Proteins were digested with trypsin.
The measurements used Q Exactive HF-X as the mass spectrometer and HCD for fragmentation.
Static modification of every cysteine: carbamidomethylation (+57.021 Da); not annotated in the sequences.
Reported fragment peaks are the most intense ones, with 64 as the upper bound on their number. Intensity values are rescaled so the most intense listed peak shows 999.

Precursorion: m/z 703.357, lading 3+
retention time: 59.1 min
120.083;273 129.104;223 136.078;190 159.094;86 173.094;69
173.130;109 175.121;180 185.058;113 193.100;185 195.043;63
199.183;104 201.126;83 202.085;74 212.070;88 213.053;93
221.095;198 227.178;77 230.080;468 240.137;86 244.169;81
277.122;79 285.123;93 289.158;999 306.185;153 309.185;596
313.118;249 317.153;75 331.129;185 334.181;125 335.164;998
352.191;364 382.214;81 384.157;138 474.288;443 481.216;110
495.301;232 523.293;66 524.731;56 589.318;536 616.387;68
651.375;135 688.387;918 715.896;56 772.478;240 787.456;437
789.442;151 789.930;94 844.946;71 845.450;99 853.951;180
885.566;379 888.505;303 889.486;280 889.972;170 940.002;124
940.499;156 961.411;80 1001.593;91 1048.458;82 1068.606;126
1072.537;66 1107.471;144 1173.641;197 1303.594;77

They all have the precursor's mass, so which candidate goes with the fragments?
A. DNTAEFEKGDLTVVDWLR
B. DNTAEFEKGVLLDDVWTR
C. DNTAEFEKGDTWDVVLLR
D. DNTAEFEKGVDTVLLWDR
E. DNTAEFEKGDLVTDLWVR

DNTAEFEKGDLTVVDWLR (A). Match counts for b and y ions: 15 for A, 8 for B, 10 for C, 9 for D and 12 for E.

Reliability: 99%
Matched peaks: y5 (688.387) | y4 (589.318) | b2 (230.080) | y3 (474.288) | y6 (787.456) | y7 (888.505) | Imm-F (120.083) | b3-H2O (313.118) | y10 (1173.641) | b3 (331.129) | y1 (175.121) | y14²⁺ (853.951) | y16²⁺ iso1 (940.499) | b10 (1107.471) | b4-H2O (384.157) | y11²⁺ (651.375) | y16²⁺ (940.002) | TV-CO internal (173.130) | y14-H2O²⁺ iso1 (845.450) | b2-NH3 (213.053) | y8 (1001.593) | b2-H2O (212.070) | Imm-W (159.094) | TV internal (201.126) | EF internal (277.122) | b12-H2O (1303.594) | a2 (202.085) | y14-H2O²⁺ (844.946) | TA internal (173.094) | y12²⁺ (715.896)